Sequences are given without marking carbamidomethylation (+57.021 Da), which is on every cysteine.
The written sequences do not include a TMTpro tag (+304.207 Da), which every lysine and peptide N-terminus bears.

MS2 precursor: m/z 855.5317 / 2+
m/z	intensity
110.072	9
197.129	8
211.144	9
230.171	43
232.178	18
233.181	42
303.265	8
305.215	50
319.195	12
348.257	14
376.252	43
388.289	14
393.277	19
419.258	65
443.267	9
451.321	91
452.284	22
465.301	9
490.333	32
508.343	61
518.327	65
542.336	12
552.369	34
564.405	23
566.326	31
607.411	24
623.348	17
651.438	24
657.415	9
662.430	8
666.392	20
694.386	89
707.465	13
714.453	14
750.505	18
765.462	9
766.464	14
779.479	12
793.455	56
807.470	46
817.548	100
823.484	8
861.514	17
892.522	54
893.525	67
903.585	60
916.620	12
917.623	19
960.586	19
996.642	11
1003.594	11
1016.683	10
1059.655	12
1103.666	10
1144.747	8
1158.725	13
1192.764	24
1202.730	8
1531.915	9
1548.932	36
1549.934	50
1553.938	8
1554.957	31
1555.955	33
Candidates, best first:
1. FNQLPVE(+14.02)LK, probable, 90%
Molecular formula: C68[13C]14H134N14[15N]4O20; Bonds covered: 7 of 8; Protein: Palmitoyl-protein thioesterase ABHD10, mitochondrial (ABHD10, Q9NUJ1); Residues: 186-194; Taxon: Homo sapiens; Neutral mass: 1709.049 Da; Residues the ladder does not order: P5-V6
Fragment annotation:
mz,ion
305.215,tag ion
451.321,y1
452.284,b1
564.405,y2
566.326,b2
666.392,a3
694.386,b3
707.465,y3
779.479,a4
807.470,b4
903.585,y5
1003.594,b6

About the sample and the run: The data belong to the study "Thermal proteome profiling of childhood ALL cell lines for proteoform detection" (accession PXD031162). Sampled organism(s): Homo sapiens. Cells heated 3 min at 8 temperatures (41–63 °C), freeze-thaw lysis, soluble fraction digested with Lys-C/trypsin, TMTpro 16-plex labeled (two cell lines per set), HiRIEF fractionation (pI 3-10), nanoLC C18 on Q Exactive HF, DDA top5 HCD. Recorded for this sample: material: cells; health: childhood B cell precursor acute lymphoblastic leukemia; extract: soluble protein after heat treatment; fraction: 57. Proteins were subjected to digestion with trypsin. Mass spectrometer: Q Exactive HF. Fragmentation method: HCD.